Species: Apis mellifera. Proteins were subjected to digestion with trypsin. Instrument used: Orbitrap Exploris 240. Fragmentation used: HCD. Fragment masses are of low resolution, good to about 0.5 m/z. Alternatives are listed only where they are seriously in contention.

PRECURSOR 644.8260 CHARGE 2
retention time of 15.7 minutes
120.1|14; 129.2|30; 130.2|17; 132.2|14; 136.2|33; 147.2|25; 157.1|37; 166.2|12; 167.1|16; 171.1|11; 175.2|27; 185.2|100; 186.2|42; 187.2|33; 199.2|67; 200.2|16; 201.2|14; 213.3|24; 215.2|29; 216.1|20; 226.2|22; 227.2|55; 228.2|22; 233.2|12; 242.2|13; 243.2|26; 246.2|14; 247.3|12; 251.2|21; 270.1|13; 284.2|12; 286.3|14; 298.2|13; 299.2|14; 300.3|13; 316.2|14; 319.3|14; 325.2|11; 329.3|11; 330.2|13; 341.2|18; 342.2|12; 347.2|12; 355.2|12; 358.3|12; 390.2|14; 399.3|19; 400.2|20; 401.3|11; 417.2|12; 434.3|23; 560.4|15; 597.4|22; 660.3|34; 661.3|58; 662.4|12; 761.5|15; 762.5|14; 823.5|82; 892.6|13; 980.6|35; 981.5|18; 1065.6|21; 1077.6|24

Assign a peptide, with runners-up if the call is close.
IVPSMTPEDTAK (99%)

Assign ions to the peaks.
147.2: y1 +K
319.3: y3 +TA
434.3: y4 +D
660.3: y6 +PE
761.5: y7 +T
892.6: y8 +M
213.3: b2 +IV
129.2: y1-H2O
417.2: y4-NH3
185.2: a2

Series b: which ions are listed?
b2.